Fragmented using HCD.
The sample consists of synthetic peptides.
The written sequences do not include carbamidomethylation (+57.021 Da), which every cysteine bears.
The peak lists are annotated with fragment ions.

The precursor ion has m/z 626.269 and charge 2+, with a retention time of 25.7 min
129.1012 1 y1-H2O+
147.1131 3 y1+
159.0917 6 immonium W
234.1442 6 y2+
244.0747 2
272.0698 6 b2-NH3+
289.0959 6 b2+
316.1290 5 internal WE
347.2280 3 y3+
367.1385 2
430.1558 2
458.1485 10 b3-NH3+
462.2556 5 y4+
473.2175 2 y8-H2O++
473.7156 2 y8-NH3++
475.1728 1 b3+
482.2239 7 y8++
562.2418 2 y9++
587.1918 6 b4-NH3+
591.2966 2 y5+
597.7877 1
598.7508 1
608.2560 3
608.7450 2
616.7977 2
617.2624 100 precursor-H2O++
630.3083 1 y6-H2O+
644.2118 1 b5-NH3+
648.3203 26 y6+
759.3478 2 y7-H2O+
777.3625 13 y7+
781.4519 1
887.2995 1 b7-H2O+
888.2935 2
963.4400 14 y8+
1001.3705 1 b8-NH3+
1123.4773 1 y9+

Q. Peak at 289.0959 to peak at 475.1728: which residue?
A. Taking the difference yields 186.0769, in agreement with tryptophan (W), residue mass 186.0793.

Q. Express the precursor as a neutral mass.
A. First m/z − 1.00728, then × 2: 1250.523 Da.

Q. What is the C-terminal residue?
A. That is lysine (K).

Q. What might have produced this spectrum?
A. QCWEGEDLSK 99%

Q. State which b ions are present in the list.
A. b2 and b3.